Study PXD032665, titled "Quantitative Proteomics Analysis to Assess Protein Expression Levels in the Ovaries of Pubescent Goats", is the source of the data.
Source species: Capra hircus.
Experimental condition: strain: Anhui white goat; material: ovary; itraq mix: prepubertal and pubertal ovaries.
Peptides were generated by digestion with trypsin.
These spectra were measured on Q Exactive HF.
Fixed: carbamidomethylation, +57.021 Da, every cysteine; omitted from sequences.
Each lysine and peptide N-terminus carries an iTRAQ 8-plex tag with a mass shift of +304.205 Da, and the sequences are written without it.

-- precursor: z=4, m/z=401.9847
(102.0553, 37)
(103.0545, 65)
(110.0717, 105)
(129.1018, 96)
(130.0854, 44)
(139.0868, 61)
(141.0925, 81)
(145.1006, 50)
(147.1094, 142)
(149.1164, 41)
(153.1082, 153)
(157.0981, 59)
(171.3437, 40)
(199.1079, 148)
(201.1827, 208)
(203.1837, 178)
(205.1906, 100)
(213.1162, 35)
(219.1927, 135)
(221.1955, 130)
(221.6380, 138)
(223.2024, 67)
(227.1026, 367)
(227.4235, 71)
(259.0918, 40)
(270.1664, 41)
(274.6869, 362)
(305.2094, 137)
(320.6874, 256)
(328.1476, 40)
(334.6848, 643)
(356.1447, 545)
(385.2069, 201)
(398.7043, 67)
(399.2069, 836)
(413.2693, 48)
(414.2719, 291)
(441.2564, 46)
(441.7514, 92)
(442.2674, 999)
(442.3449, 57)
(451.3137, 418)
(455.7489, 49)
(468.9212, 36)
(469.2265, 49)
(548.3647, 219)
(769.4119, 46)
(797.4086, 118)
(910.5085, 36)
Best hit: HPEEIFPK - 0.99
Modified residues: only the fixed ones | Formula: C61[13C]14H117N17[15N]2O19 | Theoretical neutral mass: 1603.9184 Da | Bond coverage: 7 of 7 | Protein match: Small ribosomal subunit protein uS9m (MRPS9, A0A452FNQ6) | Protein positions: 127-134 | Organism: Capra hircus
Interpreted peaks: 442.2674 -> b1; 399.2069 -> b4(2+); 334.6848 -> b3(2+); 356.1447 -> int. PEE; 451.3137 -> y1; 227.1026 -> int. PE; 274.6869 -> y2(2+); 414.2719 -> a1; 548.3647 -> y2; 199.1079 -> int. PE-CO; 221.6380 -> b1(2+); 305.2094 -> intact tag; 797.4086 -> b4; 110.0717 -> imm. H; 469.2265 -> int. PEEI; 455.7489 -> b5(2+); 769.4119 -> a4; 270.1664 -> b2(2+); 259.0918 -> int. EE; 102.0553 -> imm. E